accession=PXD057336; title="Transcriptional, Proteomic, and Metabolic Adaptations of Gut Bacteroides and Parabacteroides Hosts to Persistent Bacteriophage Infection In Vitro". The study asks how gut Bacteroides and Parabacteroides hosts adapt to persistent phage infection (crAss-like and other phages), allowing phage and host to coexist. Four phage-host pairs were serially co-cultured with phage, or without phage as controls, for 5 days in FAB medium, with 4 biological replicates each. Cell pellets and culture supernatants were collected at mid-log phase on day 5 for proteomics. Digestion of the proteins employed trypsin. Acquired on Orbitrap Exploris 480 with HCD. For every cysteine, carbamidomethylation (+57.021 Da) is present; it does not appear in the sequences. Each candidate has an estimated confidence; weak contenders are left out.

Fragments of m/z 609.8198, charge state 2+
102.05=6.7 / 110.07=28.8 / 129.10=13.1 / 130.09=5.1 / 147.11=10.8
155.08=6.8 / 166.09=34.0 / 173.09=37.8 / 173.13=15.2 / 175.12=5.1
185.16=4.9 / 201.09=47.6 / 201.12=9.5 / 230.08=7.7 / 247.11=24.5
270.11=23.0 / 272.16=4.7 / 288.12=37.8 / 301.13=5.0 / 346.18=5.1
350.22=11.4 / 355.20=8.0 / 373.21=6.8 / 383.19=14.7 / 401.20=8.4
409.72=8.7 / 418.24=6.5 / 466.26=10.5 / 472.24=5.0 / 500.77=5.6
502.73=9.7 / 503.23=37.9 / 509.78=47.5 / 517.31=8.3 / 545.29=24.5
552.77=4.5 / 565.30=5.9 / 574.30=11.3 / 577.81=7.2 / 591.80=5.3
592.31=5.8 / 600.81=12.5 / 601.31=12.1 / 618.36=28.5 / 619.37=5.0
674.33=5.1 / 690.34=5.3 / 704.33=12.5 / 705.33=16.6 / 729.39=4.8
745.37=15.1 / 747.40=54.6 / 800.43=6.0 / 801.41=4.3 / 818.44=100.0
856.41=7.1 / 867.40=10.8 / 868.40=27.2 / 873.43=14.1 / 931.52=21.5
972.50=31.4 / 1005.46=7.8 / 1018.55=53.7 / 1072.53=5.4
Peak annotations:
- y1 +K, 147.11
- y3 +RD, 418.24
- y4 +V, 517.31
- y5 +T, 618.36
- y6 +E, 747.40
- y7 +A, 818.44
- y7²⁺, 409.72
- y8 +L, 931.52
- y8²⁺, 466.26
- y9 +S, 1018.55
- y9²⁺, 509.78
- y10²⁺ +E, 574.30
- b2 +AE, 201.09
- b3 +S, 288.12
- b4 +L, 401.20
- b5 +A, 472.24
- b10, 1072.53
- y1-H2O, 129.10
- y1-NH3, 130.09
- y6-H2O, 729.39
- y7-H2O, 800.43
- y9-H2O²⁺, 500.77
- y10-H2O²⁺, 565.30
- b3-H2O, 270.11
- b4-H2O, 383.19
- a2, 173.09
- a4, 373.21
- precursor-H2O²⁺, 600.81
- precursor-NH3²⁺, 601.31
- internal-SL-CO, 173.13
- internal-SL, 201.12
- internal-SLA, 272.16
- imm E, 102.05
Plausible peptides: {"AESLAETVRDK": "99%"}
Molecular formula: C50H87N15O20 | Share of listed intensity explained: 62%